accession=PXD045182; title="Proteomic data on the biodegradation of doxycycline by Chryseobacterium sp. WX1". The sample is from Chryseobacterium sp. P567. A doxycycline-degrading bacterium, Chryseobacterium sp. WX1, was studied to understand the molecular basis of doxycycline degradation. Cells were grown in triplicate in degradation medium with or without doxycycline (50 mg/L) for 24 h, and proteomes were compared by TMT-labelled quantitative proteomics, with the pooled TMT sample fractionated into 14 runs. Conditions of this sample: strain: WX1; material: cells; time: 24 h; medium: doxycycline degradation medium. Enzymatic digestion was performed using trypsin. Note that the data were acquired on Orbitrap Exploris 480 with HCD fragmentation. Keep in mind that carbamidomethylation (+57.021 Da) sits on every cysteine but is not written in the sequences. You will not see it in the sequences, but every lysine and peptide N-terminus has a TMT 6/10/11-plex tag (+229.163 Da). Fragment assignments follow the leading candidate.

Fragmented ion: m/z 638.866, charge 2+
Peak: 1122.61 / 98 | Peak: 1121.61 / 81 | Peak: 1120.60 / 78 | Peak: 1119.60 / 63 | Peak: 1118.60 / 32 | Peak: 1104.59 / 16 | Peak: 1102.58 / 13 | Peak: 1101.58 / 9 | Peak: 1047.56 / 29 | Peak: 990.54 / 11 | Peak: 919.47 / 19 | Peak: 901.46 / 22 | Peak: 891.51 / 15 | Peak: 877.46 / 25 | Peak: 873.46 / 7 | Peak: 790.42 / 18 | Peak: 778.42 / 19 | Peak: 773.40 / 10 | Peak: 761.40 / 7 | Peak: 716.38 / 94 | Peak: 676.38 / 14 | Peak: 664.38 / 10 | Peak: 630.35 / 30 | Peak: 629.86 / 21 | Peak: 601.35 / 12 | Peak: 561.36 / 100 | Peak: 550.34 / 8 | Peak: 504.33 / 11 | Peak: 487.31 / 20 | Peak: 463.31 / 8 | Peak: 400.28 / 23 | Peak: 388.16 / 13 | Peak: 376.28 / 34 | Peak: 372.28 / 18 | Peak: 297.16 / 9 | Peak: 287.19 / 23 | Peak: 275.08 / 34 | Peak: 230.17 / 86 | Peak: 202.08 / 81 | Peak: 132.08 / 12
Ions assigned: 376.28: y1 +K, 504.33: y2 +Q, 561.36: y3 +G, 676.38: y4 +D, 790.42: y5 +N, 877.46: y6 +S, 990.54: y7 +L, 287.19: b1 +G, 400.28: b2 +L, 487.31: b3 +S, 601.35: b4 +N, 716.38: b5 +D, 773.40: b6 +G, 901.46: b7 +Q, 372.28: a2, 873.46: a7, 629.86: parent-H2O++, 630.35: parent-NH3++, 230.17: whole tag
Possible sequences:
  GLSNDGQK | 99%
Molecular formula: C48[13C]8H95N13[15N]2O18
Monoisotopic mass: 1275.7189 Da
Measured neutral mass: 1275.717 Da